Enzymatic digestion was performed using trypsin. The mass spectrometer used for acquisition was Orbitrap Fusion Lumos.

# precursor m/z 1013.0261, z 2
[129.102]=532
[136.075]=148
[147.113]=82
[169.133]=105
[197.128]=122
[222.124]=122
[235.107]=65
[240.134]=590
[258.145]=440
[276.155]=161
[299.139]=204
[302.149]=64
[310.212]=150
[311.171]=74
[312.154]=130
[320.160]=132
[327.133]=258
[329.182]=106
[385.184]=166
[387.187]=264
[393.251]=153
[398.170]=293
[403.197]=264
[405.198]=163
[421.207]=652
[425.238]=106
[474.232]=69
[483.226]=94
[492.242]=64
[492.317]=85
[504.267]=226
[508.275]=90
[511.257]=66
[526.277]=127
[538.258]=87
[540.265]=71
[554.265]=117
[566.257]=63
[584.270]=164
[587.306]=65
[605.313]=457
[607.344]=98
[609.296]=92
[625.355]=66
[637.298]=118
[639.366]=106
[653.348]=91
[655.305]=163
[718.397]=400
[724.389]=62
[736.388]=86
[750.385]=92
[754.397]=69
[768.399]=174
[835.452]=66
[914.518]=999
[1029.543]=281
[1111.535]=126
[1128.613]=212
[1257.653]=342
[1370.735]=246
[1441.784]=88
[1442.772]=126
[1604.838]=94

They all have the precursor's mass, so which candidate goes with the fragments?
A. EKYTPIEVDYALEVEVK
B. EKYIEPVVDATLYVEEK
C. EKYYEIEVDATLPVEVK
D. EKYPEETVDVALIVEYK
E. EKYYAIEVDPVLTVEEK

The answer is E, EKYYAIEVDPVLTVEEK. b and y ions that find a matching peak: 4 for A, 7 for B, 6 for C, 6 for D and 18 for E.

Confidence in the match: very high
What each peak is: {"914.518": "y(8)", "421.207": "b(3)", "240.134": "b(2)-H2O", "129.102": "y(1)-H2O", "605.313": "y(5)", "258.145": "b(2)", "718.397": "y(6)", "1257.653": "y(11)", "398.170": "internal YYA", "1029.543": "y(9)", "387.187": "y(3)-H2O", "403.197": "b(3)-H2O", "327.133": "internal YY", "1370.735": "y(12)", "504.267": "y(4)", "1128.613": "y(10)", "299.139": "internal YY-CO", "584.270": "b(4)", "655.305": "b(5)", "405.198": "y(3)", "276.155": "y(2)", "310.212": "internal PVL", "136.075": "imm Y", "312.154": "internal VDP", "1111.535": "b(9)", "197.128": "internal PV", "637.298": "b(5)-H2O", "639.366": "internal PVLTVE", "425.238": "internal DPVL", "169.133": "internal PV-CO", "1604.838": "y(14)", "750.385": "b(6)-H2O", "1441.784": "y(13)", "147.113": "y(1)", "511.257": "internal YYAI", "235.107": "internal YA", "587.306": "y(5)-H2O", "566.257": "b(4)-H2O"}